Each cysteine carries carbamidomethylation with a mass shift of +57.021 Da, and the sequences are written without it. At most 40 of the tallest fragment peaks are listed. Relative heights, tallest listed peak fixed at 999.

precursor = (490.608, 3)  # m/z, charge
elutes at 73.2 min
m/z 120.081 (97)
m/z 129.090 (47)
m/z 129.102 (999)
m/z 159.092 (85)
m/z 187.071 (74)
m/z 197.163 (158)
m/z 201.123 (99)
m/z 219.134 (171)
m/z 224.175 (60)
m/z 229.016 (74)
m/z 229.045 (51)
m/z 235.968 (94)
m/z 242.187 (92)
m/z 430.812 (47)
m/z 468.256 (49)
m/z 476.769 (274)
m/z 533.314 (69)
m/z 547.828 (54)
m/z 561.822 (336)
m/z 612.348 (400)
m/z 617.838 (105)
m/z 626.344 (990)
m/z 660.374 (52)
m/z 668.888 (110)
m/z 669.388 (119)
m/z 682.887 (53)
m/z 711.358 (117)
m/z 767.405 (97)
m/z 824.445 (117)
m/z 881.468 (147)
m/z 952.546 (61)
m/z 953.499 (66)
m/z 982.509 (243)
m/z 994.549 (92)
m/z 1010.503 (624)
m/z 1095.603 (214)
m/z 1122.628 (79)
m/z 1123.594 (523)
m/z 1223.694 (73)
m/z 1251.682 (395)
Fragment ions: 159.092 is imm W; 201.123 is y2-H2O; 219.134 is y2; 224.175 is b2-H2O; 242.187 is b2; 468.256 is b4-NH3; 476.769 is b8^2; 533.314 is b9^2; 561.822 is b10^2; 617.838 is b11-NH3^2; 626.344 is b11^2; 682.887 is b12^2; 952.546 is b8; 1122.628 is b10; 1223.694 is a11; 1251.682 is b11
Sequences that fit: {"KLGWVRPDLGELS": "secure"}
PTMs: none | Chemical formula: C67H108N18O19 | Theoretical neutral mass: 1468.8038 Da | Intensity explained: 39% | Backbone bonds with an ion: 6 of 12 | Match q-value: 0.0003 | Source protein: NADH dehydrogenase [ubiquinone] 1 alpha subcomplex subunit 8 (NDUFA8, P51970) | Protein positions: 114-126 | Precursor neutral mass: 1468.802 Da

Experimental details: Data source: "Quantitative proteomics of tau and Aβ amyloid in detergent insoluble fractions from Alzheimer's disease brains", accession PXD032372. The sample is from Homo sapiens. Recorded for this sample: material: frontal cortex; clinical group: Alzheimer's disease. Enzymatic digestion was performed using Lys-N. The measurements used Orbitrap Eclipse as the mass spectrometer and HCD for fragmentation.